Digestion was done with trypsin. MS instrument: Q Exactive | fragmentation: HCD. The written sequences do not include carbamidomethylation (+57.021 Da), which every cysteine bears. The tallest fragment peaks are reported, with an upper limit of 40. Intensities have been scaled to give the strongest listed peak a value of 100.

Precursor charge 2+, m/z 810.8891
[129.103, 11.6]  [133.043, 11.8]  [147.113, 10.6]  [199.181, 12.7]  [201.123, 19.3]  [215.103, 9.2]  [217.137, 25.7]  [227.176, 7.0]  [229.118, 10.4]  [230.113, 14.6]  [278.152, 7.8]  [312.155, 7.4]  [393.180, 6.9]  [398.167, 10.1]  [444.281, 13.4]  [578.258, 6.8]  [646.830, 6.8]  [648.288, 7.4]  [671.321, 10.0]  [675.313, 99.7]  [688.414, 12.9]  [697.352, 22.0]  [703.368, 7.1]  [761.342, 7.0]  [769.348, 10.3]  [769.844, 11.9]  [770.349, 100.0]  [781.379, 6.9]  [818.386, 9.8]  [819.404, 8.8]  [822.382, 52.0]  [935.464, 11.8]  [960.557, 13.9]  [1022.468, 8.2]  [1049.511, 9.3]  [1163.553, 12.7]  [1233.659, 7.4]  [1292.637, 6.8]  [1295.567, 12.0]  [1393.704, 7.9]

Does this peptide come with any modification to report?
No modifications to list.

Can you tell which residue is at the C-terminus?
Residue: lysine (K).

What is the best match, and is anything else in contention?
1) EVTQNNIFPGQDMK (prob. 0.99)

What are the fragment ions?
  129.103 y(1)-H2O
  147.113 y(1)
  201.123 a(2)
  229.118 b(2)
  230.113 int TQ
  278.152 y(2)
  312.155 b(3)-H2O
  393.180 y(3)
  398.167 int PGQD
  578.258 y(5)
  675.313 y(6)
  781.379 b(7)-H2O
  822.382 y(7)
  935.464 y(8)
  1049.511 y(9)
  1163.553 y(10)

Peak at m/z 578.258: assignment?
The ion y(5) accounts for m/z 578.258: the last 5 residues (GQDMK), charge 1+.

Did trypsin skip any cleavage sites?
No missed cleavages.

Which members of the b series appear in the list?
b2.

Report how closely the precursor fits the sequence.
The error is +1.4 ppm relative to the theoretical m/z of 810.8880.